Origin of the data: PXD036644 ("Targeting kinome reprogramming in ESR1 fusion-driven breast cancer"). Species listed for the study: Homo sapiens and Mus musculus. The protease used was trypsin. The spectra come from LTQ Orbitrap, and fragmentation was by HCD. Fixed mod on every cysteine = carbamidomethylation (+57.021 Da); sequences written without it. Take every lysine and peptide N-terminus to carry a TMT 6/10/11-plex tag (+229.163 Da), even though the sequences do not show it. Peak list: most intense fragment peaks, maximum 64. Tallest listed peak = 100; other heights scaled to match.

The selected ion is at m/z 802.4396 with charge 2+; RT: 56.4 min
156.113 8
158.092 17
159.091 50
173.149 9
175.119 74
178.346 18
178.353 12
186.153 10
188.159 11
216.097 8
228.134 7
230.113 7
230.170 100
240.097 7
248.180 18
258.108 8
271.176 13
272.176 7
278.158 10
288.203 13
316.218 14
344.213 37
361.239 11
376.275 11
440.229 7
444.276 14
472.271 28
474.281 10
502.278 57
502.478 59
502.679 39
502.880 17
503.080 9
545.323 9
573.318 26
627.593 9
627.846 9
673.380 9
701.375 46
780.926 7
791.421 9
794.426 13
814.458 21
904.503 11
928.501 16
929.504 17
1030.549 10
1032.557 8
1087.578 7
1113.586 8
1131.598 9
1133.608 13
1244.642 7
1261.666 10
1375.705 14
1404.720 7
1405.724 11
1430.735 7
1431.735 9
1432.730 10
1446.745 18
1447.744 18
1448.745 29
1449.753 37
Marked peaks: 175.12 y1; 288.20 y2; 474.28 y3; 344.21 b1; 472.27 b2; 573.32 b3; 701.38 b4; 814.46 b5; 928.50 b6; 158.09 y1-17; 271.18 y2-17; 316.22 a1; 444.28 a2; 545.32 a3; 673.38 a4; 159.09 imm(W); 230.17 cleaved tag; 929.50 b6 isotope
Best match: NQTQLNTTWLR - 0.99
Modified residues: only the fixed ones | Molecular formula: C67[13C]4H115N20[15N]O21 | Matched intensity: 45% | Protein: Pseudouridylate synthase 7 homolog (PUS7, Q96PZ0) | Location: 651-661 | Neutral mass: 1602.865 Da